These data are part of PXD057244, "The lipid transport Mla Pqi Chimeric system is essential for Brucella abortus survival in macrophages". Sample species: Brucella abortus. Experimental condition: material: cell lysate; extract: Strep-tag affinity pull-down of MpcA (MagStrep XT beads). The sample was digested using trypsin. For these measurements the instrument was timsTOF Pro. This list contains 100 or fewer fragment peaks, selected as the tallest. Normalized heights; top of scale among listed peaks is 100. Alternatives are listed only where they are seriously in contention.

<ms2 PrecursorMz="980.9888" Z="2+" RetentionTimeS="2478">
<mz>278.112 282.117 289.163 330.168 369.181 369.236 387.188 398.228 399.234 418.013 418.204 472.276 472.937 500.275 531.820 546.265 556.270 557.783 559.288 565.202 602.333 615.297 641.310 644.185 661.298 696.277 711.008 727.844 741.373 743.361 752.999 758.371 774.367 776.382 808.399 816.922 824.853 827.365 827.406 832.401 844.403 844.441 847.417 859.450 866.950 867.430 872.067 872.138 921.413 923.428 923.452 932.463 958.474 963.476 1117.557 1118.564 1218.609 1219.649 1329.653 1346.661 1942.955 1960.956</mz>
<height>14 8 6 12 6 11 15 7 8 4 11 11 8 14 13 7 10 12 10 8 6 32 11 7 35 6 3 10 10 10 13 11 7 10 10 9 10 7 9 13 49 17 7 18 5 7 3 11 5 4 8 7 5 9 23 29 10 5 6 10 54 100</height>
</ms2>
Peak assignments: 289.163 y(3) +GGR | 418.204 y(4) +E | 546.265 y(5) +Q | 661.298 y(6) +D | 774.367 y(7) +I | 1117.557 y(10) +PVF | 559.288 y(10)++ | 1218.609 y(11) +T | 1346.661 y(12) +Q | 330.168 b(3) +DLT | 387.188 b(4) +G | 500.275 b(5) +L | 615.297 b(6) +D | 743.361 b(7) +Q | 844.403 b(8) +T | 1329.653 y(12)-NH3 | 369.181 b(4)-H2O | 827.365 b(8)-NH3 | 923.452 b(9)-H2O | 472.276 a(5) | 1960.956 parent | 1118.564 y(10) iso1
Peptide call: DLTGLDQTPVFIDQEGGR
ID confidence: 0.99
Modified residues: none; Chemical formula: C84H133N23O31; Bonds covered: 11 of 17; From protein: beta-N-acetylhexosaminidase (BruAb1_0891, Q57DM8); Order not shown by the fragments: D1-T3, P9-F11, G16-R18